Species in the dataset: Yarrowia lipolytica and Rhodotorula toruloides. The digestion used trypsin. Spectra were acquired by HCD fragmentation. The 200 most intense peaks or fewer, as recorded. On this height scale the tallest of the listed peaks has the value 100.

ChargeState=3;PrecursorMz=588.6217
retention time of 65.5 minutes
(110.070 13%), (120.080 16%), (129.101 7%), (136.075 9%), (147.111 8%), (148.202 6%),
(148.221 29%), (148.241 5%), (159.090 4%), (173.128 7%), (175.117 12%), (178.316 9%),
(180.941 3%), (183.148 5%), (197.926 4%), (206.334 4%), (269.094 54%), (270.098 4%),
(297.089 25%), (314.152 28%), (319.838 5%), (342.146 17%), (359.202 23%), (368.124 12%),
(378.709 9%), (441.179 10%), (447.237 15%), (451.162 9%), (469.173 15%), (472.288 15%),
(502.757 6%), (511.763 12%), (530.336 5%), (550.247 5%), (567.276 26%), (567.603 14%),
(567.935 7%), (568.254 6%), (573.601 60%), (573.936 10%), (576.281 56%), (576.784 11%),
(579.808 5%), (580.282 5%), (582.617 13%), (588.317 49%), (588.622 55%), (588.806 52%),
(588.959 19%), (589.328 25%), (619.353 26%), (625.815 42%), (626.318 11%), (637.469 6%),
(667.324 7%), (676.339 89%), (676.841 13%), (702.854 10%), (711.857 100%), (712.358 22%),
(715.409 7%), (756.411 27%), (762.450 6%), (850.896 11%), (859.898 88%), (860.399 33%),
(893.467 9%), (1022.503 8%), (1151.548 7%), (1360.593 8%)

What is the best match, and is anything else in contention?
#1 C(nem)LATVEEHHFLPSR | 0.99

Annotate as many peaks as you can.
ion	m/z
y1	175.117
y3	359.202
y4	472.288
y5	619.353
y6	756.411
y6++	378.709
y7	893.467
y7++	447.237
y8	1022.503
y8++	511.763
y9	1151.548
y9++	576.281
y10++	625.815
y11++	676.339
y12++	711.857
b2	342.146
y8-H2O++	502.757
y9-H2O++	567.276
y11-H2O++	667.324
y12-H2O++	702.854
a2	314.152
precursor-H2O+++	582.617
precursor+++	588.622
immonium H	110.070
immonium F	120.080
y9++ M+1	576.784
precursor+++ M+1	588.959
y10++ M+1	626.318
y11++ M+1	676.841
y12++ M+1	712.358

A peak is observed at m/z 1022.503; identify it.
Ion: y8. m/z: 1022.503. Corresponds to the last 8 residues (EHHFLPSR), charge 1+.

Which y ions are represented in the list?
y1, y3, y4, y5, y6, y7, y8, y9, y10, y11 and y12.